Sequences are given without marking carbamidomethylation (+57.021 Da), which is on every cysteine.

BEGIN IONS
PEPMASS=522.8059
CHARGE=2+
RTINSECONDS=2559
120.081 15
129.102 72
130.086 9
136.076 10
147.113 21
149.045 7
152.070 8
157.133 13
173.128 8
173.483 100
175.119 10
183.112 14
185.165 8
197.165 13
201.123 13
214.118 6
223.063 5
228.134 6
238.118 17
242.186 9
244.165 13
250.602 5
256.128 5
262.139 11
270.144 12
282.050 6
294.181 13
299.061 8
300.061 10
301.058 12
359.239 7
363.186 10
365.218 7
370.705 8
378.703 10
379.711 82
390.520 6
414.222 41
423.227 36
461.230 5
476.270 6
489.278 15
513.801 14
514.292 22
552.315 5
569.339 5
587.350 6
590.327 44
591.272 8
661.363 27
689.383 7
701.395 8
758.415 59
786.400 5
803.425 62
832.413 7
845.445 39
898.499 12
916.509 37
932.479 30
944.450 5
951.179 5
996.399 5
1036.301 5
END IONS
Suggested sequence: KINVNLTDK
Posterior probability: 0.99
PTMs: none
Elemental formula: C45H81N13O15
Monoisotopic mass: 1043.5975 Da
Intensity explained: 28%
Organism: Chlamydomonas reinhardtii
Peptide ends: one end was not made by the enzyme
Order not fixed by the main ion series: V4-N5
Fragment annotation: 129.102 is y(1)-H2O, 130.086 is y(1)-NH3, 147.113 is y(1), 242.186 is b(2), 262.139 is y(2), 363.186 is y(3), 476.270 is y(4), 513.801 is precursor-H2O²⁺, 514.292 is precursor-NH3²⁺, 552.315 is b(5)-NH3, 569.339 is b(5), 689.383 is y(6), 786.400 is y(7)-NH3, 803.425 is y(7), 898.499 is b(8), 916.509 is y(8)

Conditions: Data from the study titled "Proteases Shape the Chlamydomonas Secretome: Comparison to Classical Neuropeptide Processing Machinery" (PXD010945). Sample species: Chlamydomonas reinhardtii. Conditions of this sample: material: soluble secretome of mating gametes; extract: SDS-PAGE gel slice, tryptic digest. The proteins had been digested by trypsin. Mass spectrometer Orbitrap Fusion, fragmentation HCD.